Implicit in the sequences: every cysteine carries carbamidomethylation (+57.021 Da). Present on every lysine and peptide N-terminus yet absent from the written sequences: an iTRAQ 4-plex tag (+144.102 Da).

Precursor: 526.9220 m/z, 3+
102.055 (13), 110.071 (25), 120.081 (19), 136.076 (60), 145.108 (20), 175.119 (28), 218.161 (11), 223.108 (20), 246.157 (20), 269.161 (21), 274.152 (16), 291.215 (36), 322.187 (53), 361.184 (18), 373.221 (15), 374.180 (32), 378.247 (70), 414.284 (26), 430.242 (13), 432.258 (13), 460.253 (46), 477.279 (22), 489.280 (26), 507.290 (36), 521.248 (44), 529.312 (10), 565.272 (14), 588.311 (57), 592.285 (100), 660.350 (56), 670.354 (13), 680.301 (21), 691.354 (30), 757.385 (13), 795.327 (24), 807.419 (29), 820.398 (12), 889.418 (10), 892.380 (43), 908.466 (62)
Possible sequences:
1. ESVQVPDDQDFR (prob. 99%)
Monoisotopic mass: 1577.7443 Da
Precursor error: -0.1 ppm
From protein: START domain-containing protein 10 (Stard10, Q9JMD3)
Identified fragments: 102.055: Imm-E, 120.081: Imm-F, 145.108: intact tag, 175.119: y1, 246.157: a1, 274.152: b1, 322.187: y2, 361.184: b2, 432.258: a3, 460.253: b3, 521.248: precursor-17^3, 565.272: y4, 588.311: b4, 670.354: b5-17, 680.301: y5, 795.327: y6, 892.380: y7

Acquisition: The sample derives from Mus musculus. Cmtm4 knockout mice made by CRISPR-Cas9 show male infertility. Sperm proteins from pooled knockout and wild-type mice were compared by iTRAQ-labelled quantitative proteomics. Experimental condition: material: sperm; itraq mix: Cmtm4 knockout and wild type. Digested with trypsin. Mass spectrometer: Q Exactive.